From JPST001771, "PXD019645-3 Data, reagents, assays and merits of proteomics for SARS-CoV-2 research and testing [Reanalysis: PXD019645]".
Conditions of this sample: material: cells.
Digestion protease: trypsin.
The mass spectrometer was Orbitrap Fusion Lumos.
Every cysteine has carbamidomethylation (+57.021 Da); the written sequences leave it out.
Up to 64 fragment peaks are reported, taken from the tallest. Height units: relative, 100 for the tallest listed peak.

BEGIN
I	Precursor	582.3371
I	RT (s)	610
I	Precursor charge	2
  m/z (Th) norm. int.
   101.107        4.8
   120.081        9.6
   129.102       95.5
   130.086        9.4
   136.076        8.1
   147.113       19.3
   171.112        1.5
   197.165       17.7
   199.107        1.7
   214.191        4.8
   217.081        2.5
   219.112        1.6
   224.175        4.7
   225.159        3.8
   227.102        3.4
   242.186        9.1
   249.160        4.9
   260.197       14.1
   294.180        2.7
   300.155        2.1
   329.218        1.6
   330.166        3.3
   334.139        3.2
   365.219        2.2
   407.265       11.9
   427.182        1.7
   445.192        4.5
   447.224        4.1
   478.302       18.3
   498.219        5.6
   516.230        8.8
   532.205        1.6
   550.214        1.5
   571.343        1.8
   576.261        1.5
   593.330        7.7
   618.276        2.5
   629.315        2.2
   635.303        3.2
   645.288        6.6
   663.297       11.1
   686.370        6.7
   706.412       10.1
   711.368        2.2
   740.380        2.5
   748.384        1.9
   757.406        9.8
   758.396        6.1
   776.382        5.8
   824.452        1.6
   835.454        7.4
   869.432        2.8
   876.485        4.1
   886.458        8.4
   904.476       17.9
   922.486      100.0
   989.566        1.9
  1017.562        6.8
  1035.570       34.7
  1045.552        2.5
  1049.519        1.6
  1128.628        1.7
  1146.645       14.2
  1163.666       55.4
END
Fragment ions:
101.11	a(1)
120.08	immonium F
129.10	y(1)-H2O
130.09	y(1)-NH3
147.11	y(1)
214.19	a(2)
217.08	SE internal
219.11	AF internal
224.18	b(2)-H2O
225.16	b(2)-NH3
242.19	b(2)
260.20	y(2)
300.16	LDA internal
329.22	b(3)
330.17	ISE internal
334.14	DAF internal
407.27	y(3)
445.19	SELD internal
447.22	LDAF internal
478.30	y(4)
571.34	b(5)
593.33	y(5)
686.37	b(6)
706.41	y(6)
740.38	b(7)-NH3
757.41	b(7)
835.45	y(7)
876.49	a(8)
886.46	b(8)-H2O
904.48	b(8)
922.49	y(8)
989.57	a(9)
1017.56	b(9)
1035.57	y(9)
1163.67	parent
What it could be:
1. KISELDAFLK (confidence 99%)
Modified residues: none | Chemical formula: C54H90N12O16 | Theoretical neutral mass: 1162.6598 Da | Precursor mass error: -0.1 ppm | Bond coverage: 9 of 9 | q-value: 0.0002 | Neutral mass: 1162.660 Da | Residues whose order the peaks leave open: none